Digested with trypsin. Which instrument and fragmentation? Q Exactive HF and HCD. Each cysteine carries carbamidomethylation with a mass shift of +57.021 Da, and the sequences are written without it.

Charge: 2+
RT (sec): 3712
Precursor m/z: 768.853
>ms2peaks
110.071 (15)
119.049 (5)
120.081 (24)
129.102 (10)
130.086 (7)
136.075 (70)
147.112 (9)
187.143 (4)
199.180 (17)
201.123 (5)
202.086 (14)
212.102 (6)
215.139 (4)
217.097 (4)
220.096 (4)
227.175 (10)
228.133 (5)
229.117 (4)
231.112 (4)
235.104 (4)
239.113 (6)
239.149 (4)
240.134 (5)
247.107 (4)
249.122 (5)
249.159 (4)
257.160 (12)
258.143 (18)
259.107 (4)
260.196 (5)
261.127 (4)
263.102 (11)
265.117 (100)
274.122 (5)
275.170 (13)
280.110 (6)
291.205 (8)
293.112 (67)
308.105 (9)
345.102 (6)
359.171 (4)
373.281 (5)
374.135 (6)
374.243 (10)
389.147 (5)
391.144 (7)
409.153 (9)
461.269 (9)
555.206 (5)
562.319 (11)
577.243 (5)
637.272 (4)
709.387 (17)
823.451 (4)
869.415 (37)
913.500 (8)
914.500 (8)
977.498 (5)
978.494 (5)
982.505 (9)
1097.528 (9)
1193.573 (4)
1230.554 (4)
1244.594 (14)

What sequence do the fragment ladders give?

The 2+ precursor at m/z 768.853 corresponds to a neutral mass of 1535.691 Da.

y ions: C-terminus first, starting mass water plus a proton (19.018):
y1 147.112: +128.094 = K
y2 275.170: +128.058 = Q
y3 374.243: +99.073 = V
y4 461.269: +87.026 = S
y5 562.319: +101.050 = T
y6 709.387: +147.068 = F
y7 869.415: +160.028 = C(+57.02)
y8 982.505: +113.090 = L/I
y9 1097.528: +115.023 = D
y10 1244.594: +147.066 = F
MH+ minus the last y ion: 292.10 = maybe E + Y; order not shown

From a start of one proton (1.007), the b ions read from the N-terminal end:
b2 293.112: +292.105 = maybe E + Y; order not shown
b4 555.206: +262.094 = maybe D + F, or M + M; order not shown

Putting the steps together: <292.105>FDLCFTSVQK. This is not a full sequence. Each L may be isoleucine.

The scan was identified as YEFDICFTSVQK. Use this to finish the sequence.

292.105: YE, 292.106 by calculation
Peptide mass: 1535.697 Da (calculated).

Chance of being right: 0.99
Explained peaks: 120.08 -> imm. F | 129.10 -> y1-H2O | 130.09 -> y1-NH3 | 136.08 -> imm. Y | 147.11 -> y1 | 201.12 -> internal DI-CO | 228.13 -> internal VQ | 229.12 -> internal DI | 231.11 -> internal FT-H2O | 249.12 -> internal FT | 257.16 -> y2-H2O | 258.14 -> y2-NH3 | 263.10 -> internal FD | 265.12 -> a2 | 274.12 -> internal IC | 275.17 -> y2 | 280.11 -> internal CF-CO | 293.11 -> b2 | 308.11 -> internal CF | 374.24 -> y3 | 389.15 -> internal DIC | 391.14 -> internal CFT-H2O | 409.15 -> internal CFT | 461.27 -> y4 | 555.21 -> b4 | 562.32 -> y5 | 709.39 -> y6 | 869.42 -> y7 | 982.51 -> y8 | 1097.53 -> y9 | 1244.59 -> y10